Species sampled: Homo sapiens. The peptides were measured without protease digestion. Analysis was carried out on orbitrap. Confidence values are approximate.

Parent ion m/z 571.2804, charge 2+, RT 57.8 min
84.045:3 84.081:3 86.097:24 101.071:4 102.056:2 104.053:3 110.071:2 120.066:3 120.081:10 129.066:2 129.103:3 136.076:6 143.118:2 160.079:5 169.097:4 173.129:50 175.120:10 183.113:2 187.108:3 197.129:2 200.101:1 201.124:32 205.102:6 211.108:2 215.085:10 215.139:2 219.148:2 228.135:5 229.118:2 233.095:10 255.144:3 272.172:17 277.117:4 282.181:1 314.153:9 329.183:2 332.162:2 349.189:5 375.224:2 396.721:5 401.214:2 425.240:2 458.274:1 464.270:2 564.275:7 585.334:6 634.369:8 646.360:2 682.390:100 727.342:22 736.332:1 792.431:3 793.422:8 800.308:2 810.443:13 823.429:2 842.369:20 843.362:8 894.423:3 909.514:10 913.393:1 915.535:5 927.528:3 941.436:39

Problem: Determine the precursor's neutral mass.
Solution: 1140.546 Da; that is (m/z − 1.00728) times 2.

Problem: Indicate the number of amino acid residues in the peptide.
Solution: Its length is 9 residues.

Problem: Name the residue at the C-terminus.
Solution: R (arginine).

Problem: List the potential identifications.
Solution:
1. SIVDYYEPR - 99%

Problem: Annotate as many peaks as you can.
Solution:
173.13 → a(2)
941.44 → y(7)
201.12 → b(2)
86.10 → Imm-L/I
727.34 → y(5)
842.37 → y(6)
272.17 → y(2)
175.12 → y(1)
564.28 → y(4)
136.08 → Imm-Y
84.05 → Imm-E-H2O
255.14 → y(2)-NH3
102.06 → Imm-E
401.21 → y(3)
183.11 → b(2)-H2O
282.18 → b(3)-H2O

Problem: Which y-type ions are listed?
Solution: y1, y2, y3, y4, y5, y6 and y7.

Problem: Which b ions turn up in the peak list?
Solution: b2.

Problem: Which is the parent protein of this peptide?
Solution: CD109 antigen (CD109, Q6YHK3), residues 1380 to 1388.